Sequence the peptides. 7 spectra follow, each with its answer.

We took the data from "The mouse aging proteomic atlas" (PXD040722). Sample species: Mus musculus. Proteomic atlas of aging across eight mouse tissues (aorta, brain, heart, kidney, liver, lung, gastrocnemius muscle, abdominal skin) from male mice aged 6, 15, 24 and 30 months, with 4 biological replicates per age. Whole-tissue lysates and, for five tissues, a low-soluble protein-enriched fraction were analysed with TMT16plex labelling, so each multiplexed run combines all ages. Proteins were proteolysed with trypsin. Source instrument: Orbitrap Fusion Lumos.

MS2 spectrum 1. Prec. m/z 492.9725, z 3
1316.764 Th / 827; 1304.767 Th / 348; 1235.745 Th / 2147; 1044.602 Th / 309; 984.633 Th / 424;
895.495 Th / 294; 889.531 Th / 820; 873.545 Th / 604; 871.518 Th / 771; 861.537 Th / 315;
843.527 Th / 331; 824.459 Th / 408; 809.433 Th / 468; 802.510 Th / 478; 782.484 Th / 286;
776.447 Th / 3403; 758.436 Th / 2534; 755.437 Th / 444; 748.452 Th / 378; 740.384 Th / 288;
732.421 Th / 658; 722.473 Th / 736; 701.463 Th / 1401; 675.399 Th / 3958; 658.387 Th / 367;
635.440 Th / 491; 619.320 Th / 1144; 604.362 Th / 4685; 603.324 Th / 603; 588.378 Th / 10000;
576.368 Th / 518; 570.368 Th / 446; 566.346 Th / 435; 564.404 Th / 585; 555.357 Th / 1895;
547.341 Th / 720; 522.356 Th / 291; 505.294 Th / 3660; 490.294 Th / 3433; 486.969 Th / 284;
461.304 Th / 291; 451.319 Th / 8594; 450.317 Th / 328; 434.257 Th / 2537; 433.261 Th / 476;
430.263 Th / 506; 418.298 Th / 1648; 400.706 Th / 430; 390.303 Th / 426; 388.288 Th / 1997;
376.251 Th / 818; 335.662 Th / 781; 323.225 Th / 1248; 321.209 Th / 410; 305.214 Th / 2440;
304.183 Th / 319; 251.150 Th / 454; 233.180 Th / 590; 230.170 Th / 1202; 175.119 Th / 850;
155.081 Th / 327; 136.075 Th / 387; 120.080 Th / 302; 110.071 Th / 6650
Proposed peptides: {"(tmtpro)-EAVATLHK(tmtpro)": "99%"}
Fragment ions:
1316.764 Th / 827 ?; 1304.767 Th / 348 ?; 1235.745 Th / 2147 ?; 1044.602 Th / 309 ?; 984.633 Th / 424 ?;
895.495 Th / 294 ?; 889.531 Th / 820 b6+; 873.545 Th / 604 y5+; 871.518 Th / 771 b6-H2O+; 861.537 Th / 315 a6+;
843.527 Th / 331 ?; 824.459 Th / 408 ?; 809.433 Th / 468 ?; 802.510 Th / 478 y4+; 782.484 Th / 286 ?;
776.447 Th / 3403 b5+; 758.436 Th / 2534 b5-H2O+; 755.437 Th / 444 ?; 748.452 Th / 378 a5+; 740.384 Th / 288 ?;
732.421 Th / 658 ?; 722.473 Th / 736 ?; 701.463 Th / 1401 y3+; 675.399 Th / 3958 b4+; 658.387 Th / 367 ?;
635.440 Th / 491 ?; 619.320 Th / 1144 ?; 604.362 Th / 4685 b3+; 603.324 Th / 603 ?; 588.378 Th / 10000 y2+;
576.368 Th / 518 a3+; 570.368 Th / 446 y2-H2O+; 566.346 Th / 435 ?; 564.404 Th / 585 ?; 555.357 Th / 1895 ?;
547.341 Th / 720 ?; 522.356 Th / 291 ?; 505.294 Th / 3660 b2+; 490.294 Th / 3433 ?; 486.969 Th / 284 precursor-H2O+++;
461.304 Th / 291 ?; 451.319 Th / 8594 y1+; 450.317 Th / 328 ?; 434.257 Th / 2537 b1+; 433.261 Th / 476 ?;
430.263 Th / 506 ?; 418.298 Th / 1648 ?; 400.706 Th / 430 ?; 390.303 Th / 426 ?; 388.288 Th / 1997 ?;
376.251 Th / 818 ?; 335.662 Th / 781 ?; 323.225 Th / 1248 ?; 321.209 Th / 410 ?; 305.214 Th / 2440 cleaved tag;
304.183 Th / 319 ?; 251.150 Th / 454 int(LH); 233.180 Th / 590 ?; 230.170 Th / 1202 ?; 175.119 Th / 850 ?;
155.081 Th / 327 ?; 136.075 Th / 387 ?; 120.080 Th / 302 ?; 110.071 Th / 6650 imm. H

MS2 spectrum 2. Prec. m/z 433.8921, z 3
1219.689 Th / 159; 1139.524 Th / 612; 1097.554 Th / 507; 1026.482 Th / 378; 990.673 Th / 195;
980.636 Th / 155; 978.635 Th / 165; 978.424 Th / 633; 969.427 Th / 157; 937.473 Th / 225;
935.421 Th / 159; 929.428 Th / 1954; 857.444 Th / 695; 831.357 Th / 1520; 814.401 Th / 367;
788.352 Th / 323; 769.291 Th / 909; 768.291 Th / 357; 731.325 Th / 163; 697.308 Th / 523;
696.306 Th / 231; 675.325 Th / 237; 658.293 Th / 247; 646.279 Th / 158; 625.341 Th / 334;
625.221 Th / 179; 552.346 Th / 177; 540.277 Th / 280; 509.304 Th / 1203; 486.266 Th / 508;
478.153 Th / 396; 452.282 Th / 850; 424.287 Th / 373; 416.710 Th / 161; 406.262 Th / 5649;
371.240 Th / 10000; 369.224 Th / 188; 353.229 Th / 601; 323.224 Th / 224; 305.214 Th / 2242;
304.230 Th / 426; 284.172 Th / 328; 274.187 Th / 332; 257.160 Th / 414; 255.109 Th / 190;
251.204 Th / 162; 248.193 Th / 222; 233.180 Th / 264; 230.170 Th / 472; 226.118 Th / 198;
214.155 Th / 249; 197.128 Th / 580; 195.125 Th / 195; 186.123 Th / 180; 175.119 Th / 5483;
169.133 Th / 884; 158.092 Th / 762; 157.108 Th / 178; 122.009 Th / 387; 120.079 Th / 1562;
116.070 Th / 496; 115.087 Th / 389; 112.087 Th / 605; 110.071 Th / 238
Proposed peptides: {"[+304.2071]-FGC[+45.9877]RDPVR": "90%"}
Fragment ions:
1219.689 Th / 159 ?; 1139.524 Th / 612 ?; 1097.554 Th / 507 ?; 1026.482 Th / 378 b6+; 990.673 Th / 195 ?;
980.636 Th / 155 ?; 978.635 Th / 165 ?; 978.424 Th / 633 ?; 969.427 Th / 157 ?; 937.473 Th / 225 ?;
935.421 Th / 159 ?; 929.428 Th / 1954 b5+; 857.444 Th / 695 ?; 831.357 Th / 1520 y7-NH3+; 814.401 Th / 367 b4+;
788.352 Th / 323 ?; 769.291 Th / 909 ?; 768.291 Th / 357 ?; 731.325 Th / 163 ?; 697.308 Th / 523 ?;
696.306 Th / 231 ?; 675.325 Th / 237 ?; 658.293 Th / 247 ?; 646.279 Th / 158 ?; 625.341 Th / 334 y5-NH3+;
625.221 Th / 179 ?; 552.346 Th / 177 ?; 540.277 Th / 280 ?; 509.304 Th / 1203 b2+; 486.266 Th / 508 y4+;
478.153 Th / 396 int(GC[+45.9877]RD); 452.282 Th / 850 b1+; 424.287 Th / 373 a1+; 416.710 Th / 161 ?; 406.262 Th / 5649 ?;
371.240 Th / 10000 y3+; 369.224 Th / 188 ?; 353.229 Th / 601 y3-H2O+; 323.224 Th / 224 ?; 305.214 Th / 2242 cleaved tag;
304.230 Th / 426 ?; 284.172 Th / 328 ?; 274.187 Th / 332 y2+; 257.160 Th / 414 y2-NH3+; 255.109 Th / 190 ?;
251.204 Th / 162 ?; 248.193 Th / 222 ?; 233.180 Th / 264 ?; 230.170 Th / 472 ?; 226.118 Th / 198 ?;
214.155 Th / 249 ?; 197.128 Th / 580 int(PV); 195.125 Th / 195 ?; 186.123 Th / 180 y3++; 175.119 Th / 5483 y1+;
169.133 Th / 884 int(PV-CO); 158.092 Th / 762 y1-NH3+; 157.108 Th / 178 y1-H2O+; 122.009 Th / 387 ?; 120.079 Th / 1562 imm. F;
116.070 Th / 496 ?; 115.087 Th / 389 ?; 112.087 Th / 605 imm. R-NH3; 110.071 Th / 238 ?

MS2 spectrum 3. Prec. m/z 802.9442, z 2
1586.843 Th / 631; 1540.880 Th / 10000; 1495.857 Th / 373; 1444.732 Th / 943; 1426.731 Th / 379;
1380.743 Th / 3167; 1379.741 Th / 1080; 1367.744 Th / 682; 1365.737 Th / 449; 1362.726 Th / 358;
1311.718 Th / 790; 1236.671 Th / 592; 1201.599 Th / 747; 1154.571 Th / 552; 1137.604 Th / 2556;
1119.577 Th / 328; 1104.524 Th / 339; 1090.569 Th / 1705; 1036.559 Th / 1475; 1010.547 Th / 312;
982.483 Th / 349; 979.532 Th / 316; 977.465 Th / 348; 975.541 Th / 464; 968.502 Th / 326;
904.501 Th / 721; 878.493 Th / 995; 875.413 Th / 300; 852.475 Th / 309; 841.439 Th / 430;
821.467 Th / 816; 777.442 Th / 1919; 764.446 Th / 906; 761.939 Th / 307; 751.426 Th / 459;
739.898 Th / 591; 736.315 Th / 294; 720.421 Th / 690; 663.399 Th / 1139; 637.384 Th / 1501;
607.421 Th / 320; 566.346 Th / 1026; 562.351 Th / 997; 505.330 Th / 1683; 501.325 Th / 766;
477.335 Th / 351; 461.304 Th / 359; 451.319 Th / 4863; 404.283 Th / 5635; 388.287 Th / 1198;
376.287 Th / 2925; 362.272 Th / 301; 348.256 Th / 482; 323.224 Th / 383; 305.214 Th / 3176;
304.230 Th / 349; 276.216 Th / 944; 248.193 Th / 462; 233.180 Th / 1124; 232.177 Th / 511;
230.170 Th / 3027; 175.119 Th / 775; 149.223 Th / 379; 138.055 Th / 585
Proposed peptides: {"(tmtpro)-VTGTTGM(ox)ADK(tmtpro)": "99%"}
Fragment ions:
1586.843 Th / 631 ?; 1540.880 Th / 10000 ?; 1495.857 Th / 373 ?; 1444.732 Th / 943 ?; 1426.731 Th / 379 ?;
1380.743 Th / 3167 ?; 1379.741 Th / 1080 ?; 1367.744 Th / 682 ?; 1365.737 Th / 449 ?; 1362.726 Th / 358 ?;
1311.718 Th / 790 ?; 1236.671 Th / 592 ?; 1201.599 Th / 747 y9+; 1154.571 Th / 552 b9+; 1137.604 Th / 2556 y9-CH4SO+;
1119.577 Th / 328 ?; 1104.524 Th / 339 ?; 1090.569 Th / 1705 b9-CH4SO+; 1036.559 Th / 1475 y8-CH4SO+; 1010.547 Th / 312 ?;
982.483 Th / 349 ?; 979.532 Th / 316 y7-CH4SO+; 977.465 Th / 348 ?; 975.541 Th / 464 b8-CH4SO+; 968.502 Th / 326 b7+;
904.501 Th / 721 b7-CH4SO+; 878.493 Th / 995 y6-CH4SO+; 875.413 Th / 300 ?; 852.475 Th / 309 ?; 841.439 Th / 430 y5+;
821.467 Th / 816 b6+; 777.442 Th / 1919 y5-CH4SO+; 764.446 Th / 906 b5+; 761.939 Th / 307 ?; 751.426 Th / 459 ?;
739.898 Th / 591 ?; 736.315 Th / 294 ?; 720.421 Th / 690 y4-CH4SO+; 663.399 Th / 1139 b4+; 637.384 Th / 1501 y3+;
607.421 Th / 320 ?; 566.346 Th / 1026 y2+; 562.351 Th / 997 b3+; 505.330 Th / 1683 b2+; 501.325 Th / 766 ?;
477.335 Th / 351 a2+; 461.304 Th / 359 ?; 451.319 Th / 4863 y1+; 404.283 Th / 5635 b1+; 388.287 Th / 1198 ?;
376.287 Th / 2925 a1+; 362.272 Th / 301 ?; 348.256 Th / 482 ?; 323.224 Th / 383 ?; 305.214 Th / 3176 cleaved tag;
304.230 Th / 349 ?; 276.216 Th / 944 ?; 248.193 Th / 462 ?; 233.180 Th / 1124 ?; 232.177 Th / 511 ?;
230.170 Th / 3027 ?; 175.119 Th / 775 ?; 149.223 Th / 379 ?; 138.055 Th / 585 ?

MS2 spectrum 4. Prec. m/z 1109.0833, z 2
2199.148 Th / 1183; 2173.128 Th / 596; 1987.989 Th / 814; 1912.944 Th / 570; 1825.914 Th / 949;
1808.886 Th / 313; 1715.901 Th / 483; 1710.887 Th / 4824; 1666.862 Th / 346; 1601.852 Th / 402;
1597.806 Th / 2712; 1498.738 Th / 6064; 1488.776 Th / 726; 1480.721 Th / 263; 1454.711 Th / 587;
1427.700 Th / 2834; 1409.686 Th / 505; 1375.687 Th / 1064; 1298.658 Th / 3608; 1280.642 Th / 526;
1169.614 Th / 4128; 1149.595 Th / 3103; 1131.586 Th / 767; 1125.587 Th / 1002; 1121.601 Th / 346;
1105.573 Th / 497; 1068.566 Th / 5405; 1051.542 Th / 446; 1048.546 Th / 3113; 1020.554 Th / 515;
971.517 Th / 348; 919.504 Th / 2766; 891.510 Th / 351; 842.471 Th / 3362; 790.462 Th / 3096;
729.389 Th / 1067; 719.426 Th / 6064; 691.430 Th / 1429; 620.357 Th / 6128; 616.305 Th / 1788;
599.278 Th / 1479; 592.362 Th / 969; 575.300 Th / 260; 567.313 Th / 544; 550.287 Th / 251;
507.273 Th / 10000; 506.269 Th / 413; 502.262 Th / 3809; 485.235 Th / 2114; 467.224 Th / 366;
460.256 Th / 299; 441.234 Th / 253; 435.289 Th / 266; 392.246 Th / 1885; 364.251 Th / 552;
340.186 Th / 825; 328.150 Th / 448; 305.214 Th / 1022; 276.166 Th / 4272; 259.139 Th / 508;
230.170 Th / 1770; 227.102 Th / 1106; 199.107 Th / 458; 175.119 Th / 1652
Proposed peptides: {"(tmtpro)-SDLVAEETPELLNPETR": "99%"}
Fragment ions:
2199.148 Th / 1183 ?; 2173.128 Th / 596 ?; 1987.989 Th / 814 ?; 1912.944 Th / 570 ?; 1825.914 Th / 949 y16+;
1808.886 Th / 313 y16-NH3+; 1715.901 Th / 483 b13+; 1710.887 Th / 4824 y15+; 1666.862 Th / 346 ?; 1601.852 Th / 402 b12+;
1597.806 Th / 2712 y14+; 1498.738 Th / 6064 y13+; 1488.776 Th / 726 b11+; 1480.721 Th / 263 y13-H2O+; 1454.711 Th / 587 ?;
1427.700 Th / 2834 y12+; 1409.686 Th / 505 y12-H2O+; 1375.687 Th / 1064 b10+; 1298.658 Th / 3608 y11+; 1280.642 Th / 526 y11-H2O+;
1169.614 Th / 4128 y10+; 1149.595 Th / 3103 b8+; 1131.586 Th / 767 b8-H2O+; 1125.587 Th / 1002 ?; 1121.601 Th / 346 a8+;
1105.573 Th / 497 ?; 1068.566 Th / 5405 y9+; 1051.542 Th / 446 y9-NH3+; 1048.546 Th / 3113 b7+; 1020.554 Th / 515 a7+;
971.517 Th / 348 y8+; 919.504 Th / 2766 b6+; 891.510 Th / 351 a6+; 842.471 Th / 3362 y7+; 790.462 Th / 3096 b5+;
729.389 Th / 1067 y6+; 719.426 Th / 6064 b4+; 691.430 Th / 1429 a4+; 620.357 Th / 6128 b3+; 616.305 Th / 1788 y5+;
599.278 Th / 1479 y5-NH3+; 592.362 Th / 969 a3+; 575.300 Th / 260 ?; 567.313 Th / 544 int(PELLN); 550.287 Th / 251 ?;
507.273 Th / 10000 b2+; 506.269 Th / 413 ?; 502.262 Th / 3809 y4+; 485.235 Th / 2114 y4-NH3+; 467.224 Th / 366 ?;
460.256 Th / 299 ?; 441.234 Th / 253 int(TPEL); 435.289 Th / 266 ?; 392.246 Th / 1885 b1+; 364.251 Th / 552 a1+;
340.186 Th / 825 int(PEL); 328.150 Th / 448 int(ETP); 305.214 Th / 1022 cleaved tag; 276.166 Th / 4272 y2+; 259.139 Th / 508 y2-NH3+;
230.170 Th / 1770 ?; 227.102 Th / 1106 int(PE); 199.107 Th / 458 int(TP); 175.119 Th / 1652 y1+

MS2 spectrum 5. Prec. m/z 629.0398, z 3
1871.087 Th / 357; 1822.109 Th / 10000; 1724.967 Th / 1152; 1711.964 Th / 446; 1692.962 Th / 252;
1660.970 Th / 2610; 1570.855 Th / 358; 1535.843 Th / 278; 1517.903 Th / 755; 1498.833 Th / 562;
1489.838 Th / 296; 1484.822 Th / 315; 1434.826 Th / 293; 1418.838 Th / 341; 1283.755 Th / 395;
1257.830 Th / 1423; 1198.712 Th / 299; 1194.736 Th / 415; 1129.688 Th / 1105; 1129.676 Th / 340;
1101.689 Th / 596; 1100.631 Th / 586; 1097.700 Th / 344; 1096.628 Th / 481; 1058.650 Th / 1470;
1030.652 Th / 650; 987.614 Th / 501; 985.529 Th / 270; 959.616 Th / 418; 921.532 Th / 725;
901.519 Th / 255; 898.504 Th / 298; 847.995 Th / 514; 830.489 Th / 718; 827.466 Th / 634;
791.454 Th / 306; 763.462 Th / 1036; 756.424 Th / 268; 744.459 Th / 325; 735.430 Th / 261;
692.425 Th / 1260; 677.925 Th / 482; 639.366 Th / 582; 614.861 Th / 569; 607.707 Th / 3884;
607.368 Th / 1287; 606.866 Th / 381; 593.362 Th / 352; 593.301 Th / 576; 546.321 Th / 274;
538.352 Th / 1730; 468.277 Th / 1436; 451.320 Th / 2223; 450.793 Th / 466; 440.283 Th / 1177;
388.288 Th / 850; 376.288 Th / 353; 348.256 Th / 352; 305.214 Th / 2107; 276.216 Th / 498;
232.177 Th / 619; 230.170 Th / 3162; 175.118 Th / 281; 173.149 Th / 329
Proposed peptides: {"(tmtpro)-YK(tmtpro)SAAM(ox)ASK(tmtpro)": "99%"}
Fragment ions:
1871.087 Th / 357 ?; 1822.109 Th / 10000 ?; 1724.967 Th / 1152 ?; 1711.964 Th / 446 ?; 1692.962 Th / 252 ?;
1660.970 Th / 2610 ?; 1570.855 Th / 358 ?; 1535.843 Th / 278 ?; 1517.903 Th / 755 ?; 1498.833 Th / 562 ?;
1489.838 Th / 296 ?; 1484.822 Th / 315 ?; 1434.826 Th / 293 ?; 1418.838 Th / 341 ?; 1283.755 Th / 395 b7-CH4SO+;
1257.830 Th / 1423 ?; 1198.712 Th / 299 ?; 1194.736 Th / 415 ?; 1129.688 Th / 1105 b5+; 1129.676 Th / 340 ?;
1101.689 Th / 596 a5+; 1100.631 Th / 586 ?; 1097.700 Th / 344 ?; 1096.628 Th / 481 ?; 1058.650 Th / 1470 b4+;
1030.652 Th / 650 a4+; 987.614 Th / 501 b3+; 985.529 Th / 270 y7+; 959.616 Th / 418 a3+; 921.532 Th / 725 y7-CH4SO+;
901.519 Th / 255 ?; 898.504 Th / 298 y6+; 847.995 Th / 514 ?; 830.489 Th / 718 ?; 827.466 Th / 634 y5+;
791.454 Th / 306 ?; 763.462 Th / 1036 y5-CH4SO+; 756.424 Th / 268 y4+; 744.459 Th / 325 ?; 735.430 Th / 261 ?;
692.425 Th / 1260 y4-CH4SO+; 677.925 Th / 482 ?; 639.366 Th / 582 ?; 614.861 Th / 569 ?; 607.707 Th / 3884 precursor-CH4SO+++;
607.368 Th / 1287 ?; 606.866 Th / 381 ?; 593.362 Th / 352 ?; 593.301 Th / 576 ?; 546.321 Th / 274 ?;
538.352 Th / 1730 y2+; 468.277 Th / 1436 b1+; 451.320 Th / 2223 y1+; 450.793 Th / 466 b2++; 440.283 Th / 1177 a1+;
388.288 Th / 850 ?; 376.288 Th / 353 ?; 348.256 Th / 352 ?; 305.214 Th / 2107 cleaved tag; 276.216 Th / 498 ?;
232.177 Th / 619 ?; 230.170 Th / 3162 ?; 175.118 Th / 281 ?; 173.149 Th / 329 ?

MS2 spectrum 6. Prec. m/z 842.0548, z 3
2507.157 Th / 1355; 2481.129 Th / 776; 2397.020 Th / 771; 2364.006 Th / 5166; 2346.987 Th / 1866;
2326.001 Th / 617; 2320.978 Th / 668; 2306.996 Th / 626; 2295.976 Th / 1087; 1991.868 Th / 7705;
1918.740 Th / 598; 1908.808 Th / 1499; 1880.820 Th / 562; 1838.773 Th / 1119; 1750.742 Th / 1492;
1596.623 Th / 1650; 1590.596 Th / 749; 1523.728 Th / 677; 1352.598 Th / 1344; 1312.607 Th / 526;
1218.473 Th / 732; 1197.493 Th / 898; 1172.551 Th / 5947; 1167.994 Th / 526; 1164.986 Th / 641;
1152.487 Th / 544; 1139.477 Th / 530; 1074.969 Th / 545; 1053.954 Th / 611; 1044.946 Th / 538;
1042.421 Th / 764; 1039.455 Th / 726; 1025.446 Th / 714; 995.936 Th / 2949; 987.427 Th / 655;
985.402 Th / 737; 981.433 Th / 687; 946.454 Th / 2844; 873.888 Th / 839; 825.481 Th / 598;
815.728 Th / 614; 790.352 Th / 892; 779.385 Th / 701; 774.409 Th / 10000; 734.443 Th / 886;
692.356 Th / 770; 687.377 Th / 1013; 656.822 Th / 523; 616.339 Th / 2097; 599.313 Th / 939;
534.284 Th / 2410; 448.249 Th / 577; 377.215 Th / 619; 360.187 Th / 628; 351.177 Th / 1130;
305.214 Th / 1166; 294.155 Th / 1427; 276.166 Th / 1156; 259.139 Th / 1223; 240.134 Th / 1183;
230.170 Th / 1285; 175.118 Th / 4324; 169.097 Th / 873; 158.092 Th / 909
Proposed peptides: {"[+304.2071]-GGDTGSGC[+45.9877]GPGRPEGDSAPAATTR": "90%"}
Fragment ions:
2507.157 Th / 1355 ?; 2481.129 Th / 776 ?; 2397.020 Th / 771 ?; 2364.006 Th / 5166 ?; 2346.987 Th / 1866 ?;
2326.001 Th / 617 ?; 2320.978 Th / 668 ?; 2306.996 Th / 626 ?; 2295.976 Th / 1087 ?; 1991.868 Th / 7705 ?;
1918.740 Th / 598 ?; 1908.808 Th / 1499 b18+; 1880.820 Th / 562 a18+; 1838.773 Th / 1119 ?; 1750.742 Th / 1492 b16+;
1596.623 Th / 1650 ?; 1590.596 Th / 749 ?; 1523.728 Th / 677 ?; 1352.598 Th / 1344 b12+; 1312.607 Th / 526 ?;
1218.473 Th / 732 ?; 1197.493 Th / 898 ?; 1172.551 Th / 5947 y12+; 1167.994 Th / 526 ?; 1164.986 Th / 641 ?;
1152.487 Th / 544 ?; 1139.477 Th / 530 b10+; 1074.969 Th / 545 ?; 1053.954 Th / 611 ?; 1044.946 Th / 538 ?;
1042.421 Th / 764 b9+; 1039.455 Th / 726 ?; 1025.446 Th / 714 ?; 995.936 Th / 2949 y21++; 987.427 Th / 655 y21-NH3++;
985.402 Th / 737 b8+; 981.433 Th / 687 ?; 946.454 Th / 2844 y10+; 873.888 Th / 839 ?; 825.481 Th / 598 ?;
815.728 Th / 614 ?; 790.352 Th / 892 ?; 779.385 Th / 701 b6+; 774.409 Th / 10000 y8+; 734.443 Th / 886 ?;
692.356 Th / 770 b5+; 687.377 Th / 1013 y7+; 656.822 Th / 523 ?; 616.339 Th / 2097 y6+; 599.313 Th / 939 y6-NH3+;
534.284 Th / 2410 b3+; 448.249 Th / 577 y4+; 377.215 Th / 619 y3+; 360.187 Th / 628 y3-NH3+; 351.177 Th / 1130 ?;
305.214 Th / 1166 cleaved tag; 294.155 Th / 1427 ?; 276.166 Th / 1156 y2+; 259.139 Th / 1223 y2-NH3+; 240.134 Th / 1183 int(APA);
230.170 Th / 1285 ?; 175.118 Th / 4324 y1+; 169.097 Th / 873 int(AP); 158.092 Th / 909 y1-NH3+

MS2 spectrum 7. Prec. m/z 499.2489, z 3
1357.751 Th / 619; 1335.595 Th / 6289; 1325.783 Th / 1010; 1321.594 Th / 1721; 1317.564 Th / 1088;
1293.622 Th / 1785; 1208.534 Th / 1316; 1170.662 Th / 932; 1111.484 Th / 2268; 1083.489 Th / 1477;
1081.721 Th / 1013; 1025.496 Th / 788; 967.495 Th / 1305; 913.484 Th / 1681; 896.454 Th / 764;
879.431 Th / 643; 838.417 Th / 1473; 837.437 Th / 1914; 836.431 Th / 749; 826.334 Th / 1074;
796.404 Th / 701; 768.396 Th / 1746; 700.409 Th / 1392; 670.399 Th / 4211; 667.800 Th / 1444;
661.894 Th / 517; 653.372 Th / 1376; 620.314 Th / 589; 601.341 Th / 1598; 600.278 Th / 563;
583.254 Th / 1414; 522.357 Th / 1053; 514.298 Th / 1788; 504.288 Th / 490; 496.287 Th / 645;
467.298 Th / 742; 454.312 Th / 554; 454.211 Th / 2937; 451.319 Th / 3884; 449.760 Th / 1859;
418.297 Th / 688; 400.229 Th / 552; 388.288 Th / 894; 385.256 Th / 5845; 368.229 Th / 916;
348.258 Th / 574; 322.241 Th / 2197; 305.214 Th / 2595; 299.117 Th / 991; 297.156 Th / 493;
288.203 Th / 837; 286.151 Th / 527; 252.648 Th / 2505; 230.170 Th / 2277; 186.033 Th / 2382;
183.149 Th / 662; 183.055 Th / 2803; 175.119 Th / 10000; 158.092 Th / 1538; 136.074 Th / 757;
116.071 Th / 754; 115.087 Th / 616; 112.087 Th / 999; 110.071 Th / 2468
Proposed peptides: {"[+304.2071]-C[+45.9877]EQDREPLR": "90%"}
Fragment ions:
1357.751 Th / 619 ?; 1335.595 Th / 6289 ?; 1325.783 Th / 1010 ?; 1321.594 Th / 1721 ?; 1317.564 Th / 1088 ?;
1293.622 Th / 1785 ?; 1208.534 Th / 1316 b7+; 1170.662 Th / 932 ?; 1111.484 Th / 2268 b6+; 1083.489 Th / 1477 a6+;
1081.721 Th / 1013 ?; 1025.496 Th / 788 y8-NH3+; 967.495 Th / 1305 ?; 913.484 Th / 1681 y7+; 896.454 Th / 764 y7-NH3+;
879.431 Th / 643 ?; 838.417 Th / 1473 ?; 837.437 Th / 1914 ?; 836.431 Th / 749 ?; 826.334 Th / 1074 b4+;
796.404 Th / 701 ?; 768.396 Th / 1746 y6-NH3+; 700.409 Th / 1392 ?; 670.399 Th / 4211 y5+; 667.800 Th / 1444 ?;
661.894 Th / 517 ?; 653.372 Th / 1376 y5-NH3+; 620.314 Th / 589 ?; 601.341 Th / 1598 ?; 600.278 Th / 563 ?;
583.254 Th / 1414 b2+; 522.357 Th / 1053 ?; 514.298 Th / 1788 y4+; 504.288 Th / 490 ?; 496.287 Th / 645 y4-H2O+;
467.298 Th / 742 ?; 454.312 Th / 554 ?; 454.211 Th / 2937 b1+; 451.319 Th / 3884 ?; 449.760 Th / 1859 ?;
418.297 Th / 688 ?; 400.229 Th / 552 ?; 388.288 Th / 894 ?; 385.256 Th / 5845 y3+; 368.229 Th / 916 y3-NH3+;
348.258 Th / 574 ?; 322.241 Th / 2197 ?; 305.214 Th / 2595 cleaved tag; 299.117 Th / 991 ?; 297.156 Th / 493 ?;
288.203 Th / 837 y2+; 286.151 Th / 527 ?; 252.648 Th / 2505 ?; 230.170 Th / 2277 ?; 186.033 Th / 2382 ?;
183.149 Th / 662 ?; 183.055 Th / 2803 ?; 175.119 Th / 10000 y1+; 158.092 Th / 1538 y1-NH3+; 136.074 Th / 757 ?;
116.071 Th / 754 ?; 115.087 Th / 616 ?; 112.087 Th / 999 imm. R-NH3; 110.071 Th / 2468 ?